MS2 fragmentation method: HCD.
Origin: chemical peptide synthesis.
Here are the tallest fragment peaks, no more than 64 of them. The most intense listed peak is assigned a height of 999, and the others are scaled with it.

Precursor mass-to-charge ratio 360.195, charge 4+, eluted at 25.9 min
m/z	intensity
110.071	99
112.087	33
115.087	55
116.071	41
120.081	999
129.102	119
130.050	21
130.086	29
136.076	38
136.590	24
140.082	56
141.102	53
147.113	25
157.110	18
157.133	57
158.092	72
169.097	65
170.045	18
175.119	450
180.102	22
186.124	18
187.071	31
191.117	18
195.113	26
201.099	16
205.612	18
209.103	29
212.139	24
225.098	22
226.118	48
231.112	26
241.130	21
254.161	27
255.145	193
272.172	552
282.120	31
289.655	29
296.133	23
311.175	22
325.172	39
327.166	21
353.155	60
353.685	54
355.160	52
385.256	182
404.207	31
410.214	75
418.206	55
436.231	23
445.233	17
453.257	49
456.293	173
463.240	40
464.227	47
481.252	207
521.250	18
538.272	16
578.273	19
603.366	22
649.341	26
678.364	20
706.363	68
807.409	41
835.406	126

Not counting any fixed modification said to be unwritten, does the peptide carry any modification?
The answer is no.

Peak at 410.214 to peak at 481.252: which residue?
A residue mass of 71.037, that of alanine (A), matches the observed gap of 71.038.

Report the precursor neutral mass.
Multiplying (m/z − 1.00728) by 4 gives a neutral mass of 1436.751 Da.

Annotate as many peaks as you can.
110.07 immonium H, 112.09 immonium R-17, 120.08 immonium F, 136.59 y2^2, 157.11 y1-18, 158.09 y1-17, 169.10 b2-17, 175.12 y1, 186.12 b2, 187.07 internal-GE, 205.61 b4^2, 209.10 internal-HA, 225.10 internal-SH, 226.12 internal-PAG, 241.13 b5^2, 254.16 y2-18, 255.15 b3-18, 272.17 y2, 282.12 internal-GSH, 289.66 b6^2, 296.13 internal-SHA, 325.17 b7^2, 353.16 internal-GSHA, 353.69 b8^2, 355.16 internal-PAGE, 385.26 y3, 410.21 b4, 418.21 b9^2, 453.26 a5, 456.29 y4, 463.24 b5-18, 464.23 b5-17, 481.25 b5, 603.37 y5, 649.34 b7, 678.36 a8, 706.36 b8, 807.41 a9, 835.41 b9

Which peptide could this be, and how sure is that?
KGSHAPAGEFALPR
Match probability: 0.99

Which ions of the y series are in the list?
y1, y2, y3, y4 and y5.

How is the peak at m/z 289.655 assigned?
m/z 289.655 represents b6^2, namely the first 6 residues (KGSHAP), charge 2+.